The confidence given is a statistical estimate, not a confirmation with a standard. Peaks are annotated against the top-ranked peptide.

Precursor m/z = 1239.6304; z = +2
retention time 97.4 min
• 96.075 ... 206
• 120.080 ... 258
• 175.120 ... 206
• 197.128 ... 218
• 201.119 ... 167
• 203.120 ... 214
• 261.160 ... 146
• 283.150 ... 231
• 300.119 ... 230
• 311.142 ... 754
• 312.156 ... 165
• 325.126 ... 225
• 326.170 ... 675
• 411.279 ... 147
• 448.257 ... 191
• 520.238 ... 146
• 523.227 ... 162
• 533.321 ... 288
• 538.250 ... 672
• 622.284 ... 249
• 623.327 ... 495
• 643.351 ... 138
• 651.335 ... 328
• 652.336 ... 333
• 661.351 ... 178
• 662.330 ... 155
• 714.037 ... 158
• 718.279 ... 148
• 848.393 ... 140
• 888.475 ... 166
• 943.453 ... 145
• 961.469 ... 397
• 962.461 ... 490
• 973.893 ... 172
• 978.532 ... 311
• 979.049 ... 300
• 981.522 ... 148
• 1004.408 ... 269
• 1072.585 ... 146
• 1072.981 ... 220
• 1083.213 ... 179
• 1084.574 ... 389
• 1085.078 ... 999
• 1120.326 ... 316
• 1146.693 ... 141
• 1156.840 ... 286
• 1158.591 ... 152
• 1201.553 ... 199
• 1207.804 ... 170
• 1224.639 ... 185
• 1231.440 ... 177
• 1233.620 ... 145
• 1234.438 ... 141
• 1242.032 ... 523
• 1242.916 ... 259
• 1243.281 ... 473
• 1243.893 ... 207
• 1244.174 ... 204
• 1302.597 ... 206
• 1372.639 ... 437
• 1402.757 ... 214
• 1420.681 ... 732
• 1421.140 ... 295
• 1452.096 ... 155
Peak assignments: 175.120 -> y1 +R; 661.351 -> y11²⁺; 978.532 -> y17²⁺; 1084.574 -> y19²⁺ +PD; 311.142 -> b2 +YF; 523.227 -> b4 +PD; 848.393 -> b7 +PDL; 961.469 -> b8 +L; 652.336 -> y11-H2O²⁺; 1402.757 -> y12-H2O; 943.453 -> b8-H2O; 283.150 -> a2; 120.080 -> imm F
Best hit: YFPDPDLLPVVIEDSFLETIR
Estimated confidence: high
PTMs: none | Formula: C117H176N24O35 | Monoisotopic mass: 2477.2730 Da | Matched intensity: 21% | Cleavages seen: 6 of 20 | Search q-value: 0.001 | Protein: Aspartyl/glutamyl-tRNA(Asn/Gln) amidotransferase subunit B (gatB, Q88PC0) | Location: 272-292 | Precursor neutral mass: 2477.246 Da | Stretches of unproven order: Y1-F2, P3-D4, P5-L7, P9-V10, V11-I20

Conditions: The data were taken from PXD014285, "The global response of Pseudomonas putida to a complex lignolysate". The specimen is from Pseudomonas putida KT2440. The sample: strain: KT2440; material: cell pellet; time: 10 hours. The proteins underwent trypsin digestion. MS used: 6550 iFunnel Q-TOF LC/MS.